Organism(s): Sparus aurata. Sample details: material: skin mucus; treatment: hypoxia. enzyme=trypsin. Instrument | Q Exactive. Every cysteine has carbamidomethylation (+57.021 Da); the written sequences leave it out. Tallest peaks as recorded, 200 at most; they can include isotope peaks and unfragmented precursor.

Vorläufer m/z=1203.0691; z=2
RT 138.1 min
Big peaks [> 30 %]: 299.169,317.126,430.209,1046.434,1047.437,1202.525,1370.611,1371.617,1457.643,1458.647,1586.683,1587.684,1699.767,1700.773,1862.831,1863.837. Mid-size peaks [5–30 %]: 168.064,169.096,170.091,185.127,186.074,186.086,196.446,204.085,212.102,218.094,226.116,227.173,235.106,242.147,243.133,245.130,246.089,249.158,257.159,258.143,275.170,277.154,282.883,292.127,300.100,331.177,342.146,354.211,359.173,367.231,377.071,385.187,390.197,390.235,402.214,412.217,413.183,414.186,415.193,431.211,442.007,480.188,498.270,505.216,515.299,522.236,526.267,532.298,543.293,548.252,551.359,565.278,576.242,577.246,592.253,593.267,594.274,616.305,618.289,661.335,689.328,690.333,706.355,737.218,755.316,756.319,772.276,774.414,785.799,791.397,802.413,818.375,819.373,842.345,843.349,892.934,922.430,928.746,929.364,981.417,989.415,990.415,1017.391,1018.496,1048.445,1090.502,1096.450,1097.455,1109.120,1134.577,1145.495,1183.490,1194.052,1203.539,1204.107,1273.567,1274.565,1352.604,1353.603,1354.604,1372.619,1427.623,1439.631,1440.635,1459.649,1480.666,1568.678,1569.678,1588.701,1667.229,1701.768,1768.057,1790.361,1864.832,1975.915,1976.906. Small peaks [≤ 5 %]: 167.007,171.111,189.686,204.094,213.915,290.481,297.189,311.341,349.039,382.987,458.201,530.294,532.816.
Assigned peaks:
y2	275.170
y3	390.197
y5	592.253
y6	755.316
y7	842.345
y8	989.415
y9	1046.434
y10	1145.495
y12	1273.567
y13	1370.611
y14	1457.643
y15	1586.683
y16	1699.767
y17	1862.831
y18	1975.915
b2	185.127
b3	299.169
b4	430.209
b5	543.293
b6	706.355
y2-H2O	257.159
y2-NH3	258.143
y13-H2O	1352.604
y14-H2O	1439.631
y15-H2O	1568.678
b4-NH3	413.183
b5-NH3	526.267
b6-NH3	689.328
b7-NH3	802.413
a4	402.214
a5	515.299
prec-H2O++	1194.052
internal-PA	169.096
internal-AN	186.086
internal-NM-CO	218.094
internal-PAG	226.116
internal-FS	235.106
internal-LE	243.133
internal-ML	245.130
internal-NM	246.089
internal-LY-CO	249.158
internal-LY	277.154
internal-GFS	292.127
internal-ANM	317.126
internal-NML	359.173
internal-LYL	390.235
internal-NMLY	522.236
b4-NH3 iso1	414.186
b4 iso1	431.211
b6-NH3 iso1	690.333
y6 iso1	756.319
y7 iso1	843.349
y8 iso1	990.415
y9 iso1	1047.437
y9 iso2	1048.445
y12 iso1	1274.565
y13-H2O iso1	1353.603
y13-H2O iso2	1354.604
y13 iso1	1371.617
y13 iso2	1372.619
y14-H2O iso1	1440.635
y14 iso1	1458.647
y14 iso2	1459.649
y15-H2O iso1	1569.678
y15 iso1	1587.684
y15 iso2	1588.701
y16 iso1	1700.773
y16 iso2	1701.768
y17 iso1	1863.837
y17 iso2	1864.832
y18 iso1	1976.906
Shortlist:
- IANMLYLESPAGVGFSYSDDQK [99%]
Modified residues: none
Chemical formula: C107H161N25O36S
Species: Sparus aurata
Neutral mass: 2404.124 Da